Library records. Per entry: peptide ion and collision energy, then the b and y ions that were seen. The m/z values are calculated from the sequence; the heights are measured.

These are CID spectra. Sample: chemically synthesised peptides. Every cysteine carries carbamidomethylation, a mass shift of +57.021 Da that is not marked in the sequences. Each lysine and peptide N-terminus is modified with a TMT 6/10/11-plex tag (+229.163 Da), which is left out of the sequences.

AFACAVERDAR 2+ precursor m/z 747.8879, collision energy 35
Mz 1320.657 Int 0.120 b10
Mz 1249.620 Int 1.000 b9
Mz 1194.568 Int 0.020 y10
Mz 1134.593 Int 0.040 b8
Mz 1047.500 Int 0.010 y9
Mz 978.492 Int 0.100 b7
Mz 849.449 Int 0.010 b6
Mz 816.432 Int 0.050 y7
Mz 679.344 Int 0.030 b4
Mz 660.832 Int 0.140 b10^2
Mz 646.327 Int 0.020 y5
Mz 625.313 Int 0.070 b9^2
Mz 597.788 Int 0.010 y10^2
Mz 567.800 Int 0.020 b8^2
Mz 524.254 Int 0.020 y9^2
Mz 519.313 Int 0.030 b3
Mz 517.284 Int 0.060 y4
Mz 488.735 Int 0.020 y8^2
Mz 448.276 Int 0.030 b2
Mz 361.183 Int 0.050 y3
Mz 301.207 Int 0.010 b1
Mz 246.156 Int 0.340 y2

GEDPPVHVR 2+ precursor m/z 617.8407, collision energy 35
Mz 1060.562 Int 0.030 b8
Mz 704.420 Int 0.890 y6
Mz 531.261 Int 1.000 b3
Mz 530.785 Int 0.040 b8^2
Mz 481.251 Int 0.010 b7^2
Mz 416.234 Int 0.030 b2
Mz 274.187 Int 0.040 y2

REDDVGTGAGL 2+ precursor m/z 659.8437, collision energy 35
Mz 1187.585 Int 0.040 b10
Mz 1130.564 Int 0.080 b9
Mz 1059.527 Int 0.090 b8
Mz 1002.505 Int 0.060 b7
Mz 901.458 Int 0.130 b6
Mz 844.436 Int 0.180 b5
Mz 745.368 Int 1.000 b4
Mz 689.346 Int 0.070 y8
Mz 630.341 Int 0.640 b3
Mz 594.296 Int 0.870 b10^2
Mz 574.320 Int 0.290 y7
Mz 565.786 Int 0.930 b9^2
Mz 530.267 Int 0.710 b8^2
Mz 515.314 Int 0.070 b2
Mz 501.756 Int 0.160 b7^2
Mz 475.251 Int 0.100 y6
Mz 451.232 Int 0.070 b6^2
Mz 422.722 Int 0.060 b5^2
Mz 418.230 Int 0.050 y5
Mz 386.271 Int 0.120 b1
Mz 317.182 Int 0.030 y4
Mz 260.160 Int 0.020 y3
Mz 189.123 Int 0.010 y2

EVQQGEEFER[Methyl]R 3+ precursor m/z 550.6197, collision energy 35
Mz 1305.616 Int 0.540 b9
Mz 1176.573 Int 0.040 b8
Mz 1064.512 Int 0.010 y8
Mz 1029.505 Int 0.280 b7
Mz 936.453 Int 0.050 y7
Mz 900.462 Int 0.500 b6
Mz 879.432 Int 0.020 y6
Mz 771.420 Int 0.300 b5
Mz 750.389 Int 0.080 y5
Mz 738.370 Int 0.850 b10^2
Mz 714.398 Int 0.410 b4
Mz 646.323 Int 0.600 y10^2
Mz 621.347 Int 0.190 y4
Mz 596.789 Int 0.070 y9^2
Mz 586.340 Int 1.000 b3
Mz 532.760 Int 0.810 y8^2
Mz 474.278 Int 0.170 y3
Mz 468.730 Int 0.220 y7^2
Mz 458.281 Int 0.930 b2
Mz 440.220 Int 0.150 y6^2
Mz 375.698 Int 0.980 y5^2
Mz 359.213 Int 0.410 b1
Mz 345.236 Int 0.190 y2
Mz 311.177 Int 0.740 y4^2
Mz 237.643 Int 0.070 y3^2
Mz 175.119 Int 0.360 y1
Mz 173.121 Int 0.920 y2^2

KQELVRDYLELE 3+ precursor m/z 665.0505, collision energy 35
Mz 1149.615 Int 0.031 y9
Mz 923.546 Int 0.214 b11^2
Mz 867.004 Int 1.000 b10^2
Mz 844.529 Int 0.041 b3
Mz 802.482 Int 0.214 b9^2
Mz 745.940 Int 0.051 b8^2
Mz 606.895 Int 0.194 b6^2
Mz 587.428 Int 0.031 b1
Mz 528.845 Int 0.041 b5^2
Mz 479.310 Int 0.051 b4^2
Mz 422.768 Int 0.061 b3^2
Mz 358.247 Int 0.020 b2^2
Mz 294.218 Int 0.010 b1^2
Mz 261.145 Int 0.041 y2

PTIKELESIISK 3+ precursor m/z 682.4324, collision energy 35
Mz 1269.782 Int 0.025 b7
Mz 1147.677 Int 0.050 y8
Mz 1027.655 Int 0.025 b5
Mz 1018.635 Int 0.175 y7
Mz 905.551 Int 0.275 y6
Mz 860.037 Int 0.200 y11^2
Mz 835.511 Int 0.375 b11^2
Mz 809.513 Int 0.100 y10^2
Mz 791.995 Int 0.650 b10^2
Mz 776.508 Int 0.500 y5
Mz 752.971 Int 0.250 y9^2
Mz 735.453 Int 0.875 b9^2
Mz 689.476 Int 0.175 y4
Mz 635.395 Int 1.000 b7^2
Mz 576.392 Int 0.900 y3
Mz 574.342 Int 0.050 y8^2
Mz 570.873 Int 0.675 b6^2
Mz 541.355 Int 0.075 b3
Mz 514.331 Int 0.800 b5^2
Mz 509.821 Int 0.050 y7^2
Mz 463.308 Int 0.600 y2
Mz 449.810 Int 0.150 b4^2
Mz 428.271 Int 0.075 b2
Mz 376.276 Int 0.475 y1

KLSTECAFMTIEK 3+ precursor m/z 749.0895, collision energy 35
Mz 1395.771 Int 0.020 b8
Mz 1248.702 Int 0.030 b7
Mz 1228.627 Int 0.020 y8
Mz 1177.665 Int 0.010 b6
Mz 1068.596 Int 0.030 y7
Mz 1017.634 Int 0.030 b5
Mz 997.559 Int 0.110 y6
Mz 935.496 Int 0.160 b12^2
Mz 888.592 Int 0.010 b4
Mz 870.975 Int 0.120 b11^2
Mz 850.491 Int 0.240 y5
Mz 814.433 Int 0.390 b10^2
Mz 787.544 Int 0.010 b3
Mz 763.909 Int 0.310 b9^2
Mz 729.862 Int 0.040 y10^2
Mz 719.450 Int 0.460 y4
Mz 700.512 Int 0.070 b2
Mz 698.389 Int 1.000 b8^2
Mz 624.855 Int 0.660 b7^2
Mz 618.402 Int 0.290 y3
Mz 614.817 Int 0.010 y8^2
Mz 589.336 Int 0.270 b6^2
Mz 587.428 Int 0.030 b1
Mz 509.321 Int 0.140 b5^2
Mz 505.318 Int 0.410 y2
Mz 444.800 Int 0.030 b4^2
Mz 394.276 Int 0.020 b3^2
Mz 376.276 Int 0.190 y1

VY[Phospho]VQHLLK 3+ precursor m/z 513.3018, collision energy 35
Mz 936.454 Int 0.030 b5
Mz 799.395 Int 0.360 b4
Mz 739.503 Int 0.040 y4
Mz 671.337 Int 0.060 b3
Mz 605.333 Int 0.020 y7^2
Mz 602.444 Int 0.470 y3
Mz 581.815 Int 0.140 b7^2
Mz 572.268 Int 0.040 b2
Mz 525.273 Int 0.320 b6^2
Mz 489.360 Int 0.930 y2
Mz 483.819 Int 0.010 y6^2
Mz 468.731 Int 1.000 b5^2
Mz 434.284 Int 0.020 y5^2
Mz 376.276 Int 0.270 y1
Mz 370.255 Int 0.200 y4^2

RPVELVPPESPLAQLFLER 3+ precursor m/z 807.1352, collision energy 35
Mz 1496.811 Int 0.107 y13
Mz 1399.758 Int 0.080 y12
Mz 1333.768 Int 0.027 b10
Mz 1302.705 Int 0.013 y11
Mz 1246.736 Int 0.027 b9
Mz 1173.663 Int 0.080 y10
Mz 1123.143 Int 0.040 b18^2
Mz 1086.631 Int 0.133 y9
Mz 1002.080 Int 0.013 b16^2
Mz 989.578 Int 0.027 y8
Mz 928.546 Int 0.040 b15^2
Mz 923.588 Int 0.827 b6
Mz 876.494 Int 0.067 y7
Mz 872.004 Int 0.040 b14^2
Mz 824.519 Int 0.080 b5
Mz 772.456 Int 0.053 b12^2
Mz 748.909 Int 1.000 y13^2
Mz 711.435 Int 0.027 b4
Mz 700.383 Int 0.053 y12^2
Mz 677.398 Int 0.027 y5
Mz 667.388 Int 0.080 b10^2
Mz 623.871 Int 0.067 b9^2
Mz 587.335 Int 0.013 y10^2
Mz 564.314 Int 0.040 y4
Mz 543.819 Int 0.053 y9^2
Mz 510.824 Int 0.147 b7^2
Mz 462.297 Int 0.240 b6^2
Mz 417.246 Int 0.013 y3
Mz 412.763 Int 0.067 b5^2
Mz 386.271 Int 0.013 b1
Mz 356.221 Int 0.067 b4^2

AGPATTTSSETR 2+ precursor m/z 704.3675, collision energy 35
Mz 1233.616 Int 0.250 b11
Mz 1132.568 Int 1.000 b10
Mz 1107.528 Int 0.530 y11
Mz 1050.506 Int 0.320 y10
Mz 1003.526 Int 0.100 b9
Mz 953.453 Int 0.030 y9
Mz 916.494 Int 0.140 b8
Mz 882.416 Int 0.140 y8
Mz 829.462 Int 0.100 b7
Mz 781.369 Int 0.110 y7
Mz 728.414 Int 0.130 b6
Mz 680.321 Int 0.150 y6
Mz 627.366 Int 0.160 b5
Mz 579.273 Int 0.050 y5
Mz 554.267 Int 0.030 y11^2
Mz 526.319 Int 0.140 b4
Mz 525.757 Int 0.040 y10^2
Mz 492.241 Int 0.040 y4
Mz 477.230 Int 0.020 y9^2
Mz 455.282 Int 0.020 b3
Mz 405.209 Int 0.010 y3
Mz 358.229 Int 0.150 b2
Mz 340.664 Int 0.020 y6^2
Mz 301.207 Int 0.200 b1
Mz 276.167 Int 0.590 y2

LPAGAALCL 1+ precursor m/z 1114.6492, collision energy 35
Mz 983.555 Int 0.460 b8
Mz 823.524 Int 0.590 b7
Mz 772.402 Int 1.000 y8
Mz 710.440 Int 0.550 b6
Mz 639.403 Int 0.240 b5
Mz 604.312 Int 0.020 y6
Mz 568.366 Int 0.070 b4
Mz 511.344 Int 0.090 b3
Mz 440.307 Int 0.020 b2
Mz 343.254 Int 0.090 b1

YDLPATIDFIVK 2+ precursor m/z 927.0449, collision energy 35
Mz 1477.814 Int 0.110 b11
Mz 1460.856 Int 0.060 y11
Mz 1378.746 Int 0.110 b10
Mz 1345.829 Int 0.340 y10
Mz 1265.661 Int 0.080 b9
Mz 1232.745 Int 0.720 y9
Mz 1135.692 Int 0.050 y8
Mz 1118.593 Int 0.400 b8
Mz 1064.655 Int 0.100 y7
Mz 1003.566 Int 0.070 b7
Mz 963.608 Int 0.070 y6
Mz 890.482 Int 0.080 b6
Mz 850.524 Int 0.140 y5
Mz 789.434 Int 0.080 b5
Mz 735.497 Int 0.530 y4
Mz 718.397 Int 0.030 b4
Mz 621.345 Int 0.420 b3
Mz 588.428 Int 0.070 y3
Mz 508.260 Int 1.000 b2
Mz 475.344 Int 0.170 y2
Mz 393.234 Int 0.080 b1
Mz 376.276 Int 0.190 y1